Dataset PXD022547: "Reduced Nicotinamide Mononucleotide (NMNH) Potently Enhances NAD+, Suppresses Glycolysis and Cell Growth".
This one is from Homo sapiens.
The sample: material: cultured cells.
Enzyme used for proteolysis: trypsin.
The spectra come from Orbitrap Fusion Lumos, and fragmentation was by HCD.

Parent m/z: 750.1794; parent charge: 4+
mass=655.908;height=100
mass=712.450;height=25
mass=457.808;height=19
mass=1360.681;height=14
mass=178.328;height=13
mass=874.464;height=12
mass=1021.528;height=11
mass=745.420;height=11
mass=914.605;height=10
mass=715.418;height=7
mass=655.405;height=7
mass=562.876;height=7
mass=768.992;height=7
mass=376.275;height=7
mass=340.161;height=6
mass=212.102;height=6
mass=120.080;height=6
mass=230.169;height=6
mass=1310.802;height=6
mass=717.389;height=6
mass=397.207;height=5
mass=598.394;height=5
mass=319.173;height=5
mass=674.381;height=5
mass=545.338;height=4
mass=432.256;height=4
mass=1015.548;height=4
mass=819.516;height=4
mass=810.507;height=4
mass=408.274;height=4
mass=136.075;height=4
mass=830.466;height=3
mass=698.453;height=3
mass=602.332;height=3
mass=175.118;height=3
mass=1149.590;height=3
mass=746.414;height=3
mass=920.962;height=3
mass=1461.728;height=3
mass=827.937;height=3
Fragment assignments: F immonium at 120.080, y1 at 175.118, internal PN at 212.102, cleaved tag at 230.169, y3 at 319.173, internal PNQ at 340.161, internal PLAD at 397.207, b3++ at 408.274, y4 at 432.256, b4++ at 457.808, y5 at 545.338, b6++ at 562.876, b7++ at 598.394, b8++ at 655.908, y6 at 674.381, b2-H2O at 698.453, b9++ at 712.450, y7 at 745.420, b10++ at 768.992, b11-H2O++ at 810.507, b11++ at 819.516, y8 at 874.464, b4 at 914.605, y9 at 1021.528, y10 at 1149.590, b8 at 1310.802, y12 at 1360.681, y13 at 1461.728
Interpretation: [TMT6plex]-EK[TMT6plex]VVPLADIITPNQFEAELLSGR [confident]
Modifications: a TMT 6/10/11-plex tag on the N-terminus and a TMT 6/10/11-plex tag on K2
Theoretical neutral mass: 2996.6952 Da
Error: -2.2 ppm
Matched intensity: 82%
Taxon: Homo sapiens
Observed mass: 2996.688 Da